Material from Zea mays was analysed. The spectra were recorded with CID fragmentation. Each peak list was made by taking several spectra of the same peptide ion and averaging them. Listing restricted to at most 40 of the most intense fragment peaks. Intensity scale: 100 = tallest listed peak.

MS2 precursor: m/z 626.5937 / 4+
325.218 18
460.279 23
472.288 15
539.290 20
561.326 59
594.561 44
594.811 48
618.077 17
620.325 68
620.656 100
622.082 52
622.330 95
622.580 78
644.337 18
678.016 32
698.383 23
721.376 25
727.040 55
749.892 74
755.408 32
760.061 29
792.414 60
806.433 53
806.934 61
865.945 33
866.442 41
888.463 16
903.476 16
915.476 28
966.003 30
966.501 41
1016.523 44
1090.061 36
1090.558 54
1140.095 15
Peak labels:
- 460.279: y4
- 561.326: y5
- 698.383: y6
- 755.408: y7
- 539.290: y14(3+)
- 865.945: y15(2+)
- 915.476: y16(2+)
- 966.003: y17(2+)
- 644.337: y17(3+)
- 678.016: y18(3+)
- 1090.061: y19(2+)
- 727.040: y19(3+)
- 760.061: y20(3+)
- 792.414: y21(3+)
- 594.561: y21(4+)
- 325.218: b3
- 472.288: b4
- 888.463: b8
- 1016.523: b9
- 806.433: b14(2+)
- 903.476: b16(2+)
- 866.442: b15-NH3(2+)
- 622.082: precursor-H2O(4+)
- 622.330: precursor-NH3(4+)
- 594.811: y21(4+) isotope
- 622.580: precursor-NH3(4+) isotope
- 806.934: b14(2+) isotope
- 966.501: y17(2+) isotope
- 1090.558: y19(2+) isotope
Rank 1: KPVFTTVDQLRPQTHGHTLTAR (0.99)
Elemental formula: C110H179N35O32; Calculated monoisotopic mass: 2502.3455 Da; Intensity explained: 79%; Bonds covered: 14 of 21